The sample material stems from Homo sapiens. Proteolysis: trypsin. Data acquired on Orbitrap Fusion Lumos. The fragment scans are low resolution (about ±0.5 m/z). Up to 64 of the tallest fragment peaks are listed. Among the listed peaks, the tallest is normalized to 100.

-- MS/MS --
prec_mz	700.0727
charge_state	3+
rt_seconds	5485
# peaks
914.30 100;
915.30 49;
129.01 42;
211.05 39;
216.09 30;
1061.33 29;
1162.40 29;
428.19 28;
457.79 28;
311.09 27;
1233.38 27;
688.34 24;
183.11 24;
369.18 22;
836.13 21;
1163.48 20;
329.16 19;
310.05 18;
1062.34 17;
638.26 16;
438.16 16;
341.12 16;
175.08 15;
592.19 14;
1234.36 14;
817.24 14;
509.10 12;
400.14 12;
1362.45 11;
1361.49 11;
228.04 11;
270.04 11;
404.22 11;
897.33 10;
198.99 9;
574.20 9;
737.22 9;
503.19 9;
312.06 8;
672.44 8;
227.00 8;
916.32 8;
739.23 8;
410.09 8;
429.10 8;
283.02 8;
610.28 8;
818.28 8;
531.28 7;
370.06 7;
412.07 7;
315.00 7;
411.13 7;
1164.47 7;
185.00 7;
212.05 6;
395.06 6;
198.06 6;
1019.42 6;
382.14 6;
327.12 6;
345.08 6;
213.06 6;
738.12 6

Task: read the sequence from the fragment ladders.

The 3+ precursor at m/z 700.0727 corresponds to a neutral mass of 2097.196 Da.

y ladder (C-terminus first), start = water + proton (19.018):
y1 175.08: +156.06 = R
y3 404.22: +229.14 = tentatively D + N, or K/Q + T, order unknown
y4 503.19: +98.97 = V
y5 574.20: +71.01 = A
y6 688.34: +114.14 = N
y7 817.24: +128.90 = E
y8 914.30: +97.06 = P
y9 1061.33: +147.03 = F
y10 1162.40: +101.07 = T
y11 1233.38: +70.98 = A
y12 1361.49: +128.11 = K/Q
End of the y ladder to MH+: 736.71 = an open gap

Start at 1.007 (a proton) and follow the b series from the N-terminus:
b2 216.09: +215.08 = tentatively K/Q + S, or N + T, order unknown
b3 329.16: +113.07 = L/I
b4 428.19: +99.03 = V
b6 638.26: +210.07 = tentatively L/I + P, order unknown
b7 737.22: +98.96 = V

The steps fix [215.08]LV[210.07]V(K/Q)ATFPENAV[229.14]R, where a mass stands for residues that they leave open. Mass does not tell L from I, so L stands for either.

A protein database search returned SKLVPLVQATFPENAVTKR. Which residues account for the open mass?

- SK: calculated 215.127, observed 215.08
- PL: calculated 210.137, observed 210.07
- TK: calculated 229.143, observed 229.14
Calculated mass 2097.195 Da; observed 2097.196 Da.

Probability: 99%
Fragment ions: 914.30 (y8) | 915.30 (y8 isotope) | 216.09 (b2) | 1061.33 (y9) | 1162.40 (y10) | 428.19 (b4) | 457.79 (y8++) | 311.09 (b3-H2O) | 1233.38 (y11) | 688.34 (y6) | 369.18 (b7++) | 836.13 (y15++) | 1163.48 (y10 isotope) | 329.16 (b3) | 1062.34 (y9 isotope) | 638.26 (b6) | 175.08 (y1) | 1234.36 (y11 isotope) | 817.24 (y7) | 1362.45 (y12 isotope) | 1361.49 (y12) | 404.22 (y3) | 897.33 (y8-NH3) | 198.99 (b2-NH3) | 574.20 (y5) | 737.22 (b7) | 503.19 (y4) | 672.44 (y12-H2O++) | 410.09 (b4-H2O) | 429.10 (b4 isotope) | 610.28 (a6) | 818.28 (y7 isotope) | 531.28 (y9++) | 412.07 (y11+++) | 198.06 (b2-H2O) | 1019.42 (b10-H2O)